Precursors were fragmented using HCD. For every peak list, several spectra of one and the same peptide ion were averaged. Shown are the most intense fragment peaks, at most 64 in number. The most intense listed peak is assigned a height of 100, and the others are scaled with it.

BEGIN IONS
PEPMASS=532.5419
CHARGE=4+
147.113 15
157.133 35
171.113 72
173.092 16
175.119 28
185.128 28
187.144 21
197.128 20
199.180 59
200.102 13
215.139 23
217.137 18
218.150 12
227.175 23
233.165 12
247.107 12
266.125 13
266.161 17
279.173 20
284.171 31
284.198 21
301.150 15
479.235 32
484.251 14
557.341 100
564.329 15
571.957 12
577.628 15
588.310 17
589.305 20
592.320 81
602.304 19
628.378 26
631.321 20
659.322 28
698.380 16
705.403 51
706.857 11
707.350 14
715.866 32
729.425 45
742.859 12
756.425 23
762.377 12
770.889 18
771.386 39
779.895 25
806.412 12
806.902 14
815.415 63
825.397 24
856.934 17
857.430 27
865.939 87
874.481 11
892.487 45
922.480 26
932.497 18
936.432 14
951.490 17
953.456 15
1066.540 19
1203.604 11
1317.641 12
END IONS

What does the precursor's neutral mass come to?
2126.138 Da, i.e. (m/z − 1.00728) × 4.

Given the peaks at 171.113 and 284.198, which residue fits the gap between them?
The two peaks differ by 113.085; this matches leucine or isoleucine (L/I), residue mass 113.084.

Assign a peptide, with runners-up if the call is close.
VALLTAQINHLQGHFAEHK [almost certain, 99%]

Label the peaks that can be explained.
147.113 is y1+ +K; 284.171 is y2+ +H; 484.251 is y4+ +AE; 631.321 is y5+ +F; 825.397 is y7+ +GH; 953.456 is y8+ +Q; 1066.540 is y9+ +L; 1203.604 is y10+ +H; 602.304 is y10++; 1317.641 is y11+ +N; 659.322 is y11++; 715.866 is y12++ +I; 779.895 is y13++ +Q; 815.415 is y14++ +A; 865.939 is y15++ +T; 577.628 is y15+++; 171.113 is b2+ +VA; 284.198 is b3+ +L; 266.161 is y2-H2O+; 936.432 is y8-NH3+; 706.857 is y12-H2O++; 707.350 is y12-NH3++; 770.889 is y13-H2O++; 771.386 is y13-NH3++; 806.412 is y14-H2O++; 806.902 is y14-NH3++; 856.934 is y15-H2O++; 857.430 is y15-NH3++; 157.133 is int(AL-CO); 173.092 is int(TA); 185.128 is int(AL); 187.144 is int(LT-CO); 197.128 is int(LT-H2O); 199.180 is int(LL-CO); 200.102 is int(AQ); 215.139 is int(LT); 227.175 is int(LL); 301.150 is int(TAQ)

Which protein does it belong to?
Small ribosomal subunit protein uS15 (rpsO, P0ADZ4), residues 29 to 47.

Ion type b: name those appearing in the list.
b2 and b3.

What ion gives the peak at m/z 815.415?
At m/z 815.415 the ion is y14++, which denotes the last 14 residues (AQINHLQGHFAEHK), charge 2+.